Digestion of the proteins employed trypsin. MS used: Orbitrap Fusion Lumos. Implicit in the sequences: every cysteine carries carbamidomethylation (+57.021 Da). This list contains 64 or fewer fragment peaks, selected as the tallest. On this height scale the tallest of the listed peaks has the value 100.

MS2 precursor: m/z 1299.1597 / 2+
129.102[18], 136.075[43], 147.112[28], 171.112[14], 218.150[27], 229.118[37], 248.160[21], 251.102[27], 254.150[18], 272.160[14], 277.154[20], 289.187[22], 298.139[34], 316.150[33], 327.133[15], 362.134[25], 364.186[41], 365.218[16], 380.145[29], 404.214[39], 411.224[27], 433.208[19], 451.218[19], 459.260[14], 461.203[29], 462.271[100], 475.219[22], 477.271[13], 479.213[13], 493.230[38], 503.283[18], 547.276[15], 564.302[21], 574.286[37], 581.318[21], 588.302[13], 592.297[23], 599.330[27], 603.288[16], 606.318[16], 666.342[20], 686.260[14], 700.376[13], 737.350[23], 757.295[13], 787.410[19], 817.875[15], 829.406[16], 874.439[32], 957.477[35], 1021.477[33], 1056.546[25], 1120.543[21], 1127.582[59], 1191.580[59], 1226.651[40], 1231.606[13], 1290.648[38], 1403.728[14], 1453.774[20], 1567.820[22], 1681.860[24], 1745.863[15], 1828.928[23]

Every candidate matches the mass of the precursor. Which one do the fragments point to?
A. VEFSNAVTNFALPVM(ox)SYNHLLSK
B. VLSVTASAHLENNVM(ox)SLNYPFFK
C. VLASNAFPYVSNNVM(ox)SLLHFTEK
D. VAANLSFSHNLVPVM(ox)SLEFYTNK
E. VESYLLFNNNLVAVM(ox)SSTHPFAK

Pick E, VESYLLFNNNLVAVM(ox)SSTHPFAK. b and y ions matched to peaks: 2 for A, 1 for B, 1 for C, 2 for D and 18 for E.

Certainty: 99%
Labelled peaks:
462.271: y4
1127.582: y11-CH4SO
1191.580: y11
136.075: immonium Y
364.186: internal SYL
1226.651: y12-CH4SO
493.230: internal ESYL
1290.648: y12
574.286: b5-H2O
229.118: b2
957.477: y9-CH4SO
298.139: b3-H2O
316.150: b3
1021.477: y9
874.439: y8
461.203: b4-H2O
380.145: internal ESY
147.112: y1
599.330: y5
218.150: y2
251.102: internal SY
1056.546: y10-CH4SO
362.134: internal ESY-H2O
1681.860: y16-CH4SO
1828.928: y17-CH4SO
592.297: b5
1567.820: y15-CH4SO
564.302: a5
1120.543: y10
277.154: internal YL
1453.774: y14-CH4SO
451.218: a4
787.410: y7
129.102: y1-H2O
365.218: y3
1745.863: y16
171.112: internal VA
1403.728: y13
477.271: internal SYLL
479.213: b4
700.376: y6
Likely interfering peptide: ISALYEHGVNFSSNDLLYYYTK (2+), giving y2 248.160, b3 272.160, y3 411.224, y5 737.350, b11 1231.606